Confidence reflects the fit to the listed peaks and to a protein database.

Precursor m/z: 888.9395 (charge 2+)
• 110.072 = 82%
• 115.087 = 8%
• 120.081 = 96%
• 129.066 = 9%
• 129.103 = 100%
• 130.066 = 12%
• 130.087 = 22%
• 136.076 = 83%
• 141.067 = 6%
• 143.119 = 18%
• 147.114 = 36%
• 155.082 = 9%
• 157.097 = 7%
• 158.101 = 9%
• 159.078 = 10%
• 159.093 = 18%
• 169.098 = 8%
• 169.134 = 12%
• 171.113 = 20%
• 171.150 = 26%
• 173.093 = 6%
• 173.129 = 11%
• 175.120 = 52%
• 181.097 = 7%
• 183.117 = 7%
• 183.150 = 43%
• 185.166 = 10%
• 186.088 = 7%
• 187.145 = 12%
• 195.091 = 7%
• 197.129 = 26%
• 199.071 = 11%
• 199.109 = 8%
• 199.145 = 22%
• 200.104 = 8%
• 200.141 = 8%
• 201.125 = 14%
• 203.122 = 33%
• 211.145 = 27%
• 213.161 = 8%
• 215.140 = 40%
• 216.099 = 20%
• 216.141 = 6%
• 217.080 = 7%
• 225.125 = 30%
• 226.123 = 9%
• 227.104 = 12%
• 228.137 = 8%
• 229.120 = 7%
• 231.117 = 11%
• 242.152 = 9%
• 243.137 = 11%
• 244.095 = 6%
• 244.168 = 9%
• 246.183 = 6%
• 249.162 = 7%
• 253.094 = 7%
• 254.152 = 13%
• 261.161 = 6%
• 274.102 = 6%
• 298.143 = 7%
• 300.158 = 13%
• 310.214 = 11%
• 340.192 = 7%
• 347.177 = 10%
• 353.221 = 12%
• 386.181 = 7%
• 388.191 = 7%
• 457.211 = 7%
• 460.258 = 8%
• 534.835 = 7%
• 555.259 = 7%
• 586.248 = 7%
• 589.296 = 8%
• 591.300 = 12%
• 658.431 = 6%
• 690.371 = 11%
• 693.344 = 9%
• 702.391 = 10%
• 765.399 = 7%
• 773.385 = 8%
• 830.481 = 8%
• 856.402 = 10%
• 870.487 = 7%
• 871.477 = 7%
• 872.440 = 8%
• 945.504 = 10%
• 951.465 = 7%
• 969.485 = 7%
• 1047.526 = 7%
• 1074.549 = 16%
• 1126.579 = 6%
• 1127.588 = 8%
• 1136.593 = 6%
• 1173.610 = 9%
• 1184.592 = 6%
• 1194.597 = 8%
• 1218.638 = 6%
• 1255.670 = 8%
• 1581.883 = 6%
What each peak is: [(175.120, "y1 +R"), (460.258, "y4 +GID"), (589.296, "y5 +E"), (702.391, "y6 +I"), (830.481, "y7 +K"), (945.504, "y8 +D"), (1074.549, "y9 +E"), (1173.610, "y10 +V"), (225.125, "b2 +[Gln->pyro-Glu]-QL"), (388.191, "b3 +Y"), (457.211, "b4-H2O"), (586.248, "b5-H2O"), (197.129, "a2"), (136.076, "immonium Y")]
Proposed sequence: [Gln->pyro-Glu]-QLYSEVEDKIEGIDR
Chance of being right: 99%
Runners-up: none found
Elemental formula: C77H121N19O29
Backbone bonds with an ion: 10 of 14
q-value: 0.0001
Order not shown by the fragments: Q1-L2, S4-E5, G12-D14

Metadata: Enzymatic digestion was performed using trypsin. Fragmentation | HCD.